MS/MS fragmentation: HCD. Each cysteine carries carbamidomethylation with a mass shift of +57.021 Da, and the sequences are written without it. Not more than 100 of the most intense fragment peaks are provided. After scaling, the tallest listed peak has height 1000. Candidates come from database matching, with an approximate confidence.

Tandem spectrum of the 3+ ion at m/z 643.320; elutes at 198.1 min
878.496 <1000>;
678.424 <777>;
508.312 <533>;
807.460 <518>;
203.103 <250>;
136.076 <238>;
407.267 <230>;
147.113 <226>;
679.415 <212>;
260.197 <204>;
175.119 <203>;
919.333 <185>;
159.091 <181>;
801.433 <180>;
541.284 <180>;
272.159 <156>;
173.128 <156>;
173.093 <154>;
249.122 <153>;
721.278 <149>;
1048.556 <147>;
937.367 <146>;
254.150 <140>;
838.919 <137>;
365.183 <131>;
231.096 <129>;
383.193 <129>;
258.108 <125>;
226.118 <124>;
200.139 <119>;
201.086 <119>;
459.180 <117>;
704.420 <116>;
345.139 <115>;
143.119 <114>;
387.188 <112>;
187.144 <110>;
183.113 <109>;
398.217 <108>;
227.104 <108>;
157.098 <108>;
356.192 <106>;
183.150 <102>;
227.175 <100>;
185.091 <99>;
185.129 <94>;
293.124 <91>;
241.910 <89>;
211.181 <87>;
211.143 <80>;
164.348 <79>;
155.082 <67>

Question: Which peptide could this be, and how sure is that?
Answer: TENNFDDTIAEGITFIK
ID confidence: 90%

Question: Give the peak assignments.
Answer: 147.113 [y1], 173.093 [internal AE-CO], 185.129 [internal IA], 201.086 [internal AE], 203.103 [a2], 231.096 [b2], 249.122 [internal TF], 254.150 [internal GIT-H2O], 258.108 [internal AEG], 260.197 [y2], 272.159 [internal GIT], 345.139 [b3], 407.267 [y3], 459.180 [b4], 508.312 [y4], 678.424 [y6], 721.278 [b6], 807.460 [y7], 878.496 [y8], 919.333 [b8-H2O], 937.367 [b8]